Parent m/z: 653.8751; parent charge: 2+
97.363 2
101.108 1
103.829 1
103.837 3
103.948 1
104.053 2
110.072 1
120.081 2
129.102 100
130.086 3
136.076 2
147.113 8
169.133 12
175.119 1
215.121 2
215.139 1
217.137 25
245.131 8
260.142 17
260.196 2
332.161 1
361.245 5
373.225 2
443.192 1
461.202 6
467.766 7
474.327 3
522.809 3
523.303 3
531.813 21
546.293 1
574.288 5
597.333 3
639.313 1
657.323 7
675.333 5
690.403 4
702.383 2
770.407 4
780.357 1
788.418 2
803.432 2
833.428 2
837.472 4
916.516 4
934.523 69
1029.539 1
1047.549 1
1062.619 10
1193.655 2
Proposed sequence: IMKPFSEITIK
Confidence: 0.99
Modifications: none
Molecular formula: C61H103N13O16S
Monoisotopic mass: 1305.7366 Da
Error: -0.8 ppm
Cleavages seen: 9 of 10
Source protein: Large ribosomal subunit protein uL22 (rplV, A1B032)
Residues: 108-118
Taxon: Paracoccus denitrificans
What each peak is:
97.363 2 n/a
101.108 1 imm(K)
103.829 1 n/a
103.837 3 n/a
103.948 1 n/a
104.053 2 imm(M)
110.072 1 n/a
120.081 2 imm(F)
129.102 100 y1-H2O
130.086 3 y1-NH3
136.076 2 n/a
147.113 8 y1
169.133 12 n/a
175.119 1 n/a
215.121 2 n/a
215.139 1 IT internal
217.137 25 a2
245.131 8 b2
260.142 17 MK internal
260.196 2 y2
332.161 1 PFS internal
361.245 5 y3
373.225 2 b3
443.192 1 n/a
461.202 6 PFSE internal
467.766 7 y8++
474.327 3 y4
522.809 3 y9-H2O++
523.303 3 y9-NH3++
531.813 21 y9++
546.293 1 n/a
574.288 5 PFSEI internal
597.333 3 y10++
639.313 1 n/a
657.323 7 n/a
675.333 5 PFSEIT internal
690.403 4 y6
702.383 2 n/a
770.407 4 n/a
780.357 1 n/a
788.418 2 n/a
803.432 2 n/a
833.428 2 b7
837.472 4 y7
916.516 4 y8-H2O
934.523 69 y8
1029.539 1 b9-H2O
1047.549 1 b9
1062.619 10 y9
1193.655 2 y10

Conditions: This sample is of Paracoccus denitrificans SD1 origin. Conditions of this sample: material: cells. Proteolysis: trypsin. Spectra were recorded on Orbitrap Exploris 480 using HCD fragmentation.